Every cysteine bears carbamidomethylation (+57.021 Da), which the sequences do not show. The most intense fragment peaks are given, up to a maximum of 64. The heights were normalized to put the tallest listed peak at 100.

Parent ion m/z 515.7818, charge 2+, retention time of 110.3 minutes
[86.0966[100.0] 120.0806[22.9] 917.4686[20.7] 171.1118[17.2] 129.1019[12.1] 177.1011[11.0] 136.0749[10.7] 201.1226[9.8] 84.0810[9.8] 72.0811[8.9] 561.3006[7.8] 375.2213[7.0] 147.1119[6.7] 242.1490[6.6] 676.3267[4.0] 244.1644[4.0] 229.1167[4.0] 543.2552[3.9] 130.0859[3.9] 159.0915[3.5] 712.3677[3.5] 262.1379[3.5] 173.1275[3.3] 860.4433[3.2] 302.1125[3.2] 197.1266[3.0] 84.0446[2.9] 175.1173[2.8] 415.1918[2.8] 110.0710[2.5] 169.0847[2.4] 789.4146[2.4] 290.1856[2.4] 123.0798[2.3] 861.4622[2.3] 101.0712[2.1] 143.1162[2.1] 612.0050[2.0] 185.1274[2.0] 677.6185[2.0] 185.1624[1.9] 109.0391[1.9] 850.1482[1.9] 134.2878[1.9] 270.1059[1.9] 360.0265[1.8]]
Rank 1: IGALDWIDK (0.99)
Mods: none; Monoisotopic mass: 1029.5495 Da; Explained intensity: 68%; Cleavages seen: 8 of 8; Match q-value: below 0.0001; Protein match: Uncharacterized protein (MEDL_22038, A0A8S3RGU2); Taxon: Mytilus edulis; Precursor neutral mass: 1029.549 Da
Peak identities: 84.0810 -> imm K-NH3, 86.0966 -> imm L/I, 129.1019 -> y1-H2O, 130.0859 -> y1-NH3, 143.1162 -> a2, 147.1119 -> y1, 159.0915 -> imm W, 171.1118 -> b2, 185.1274 -> internal-AL, 201.1226 -> internal-LD-CO, 229.1167 -> internal-LD, 242.1490 -> b3, 262.1379 -> y2, 302.1125 -> internal-DW, 375.2213 -> y3, 561.3006 -> y4, 676.3267 -> y5, 789.4146 -> y6, 860.4433 -> y7, 917.4686 -> y8

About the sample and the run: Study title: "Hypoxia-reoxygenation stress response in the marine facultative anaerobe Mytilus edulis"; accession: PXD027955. Material from Mytilus edulis was analysed. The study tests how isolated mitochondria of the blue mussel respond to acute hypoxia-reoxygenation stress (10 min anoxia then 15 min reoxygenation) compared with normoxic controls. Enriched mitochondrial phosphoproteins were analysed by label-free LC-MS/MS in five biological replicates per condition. The peptides come from proteins digested with trypsin. What were the spectra measured on? Q Exactive.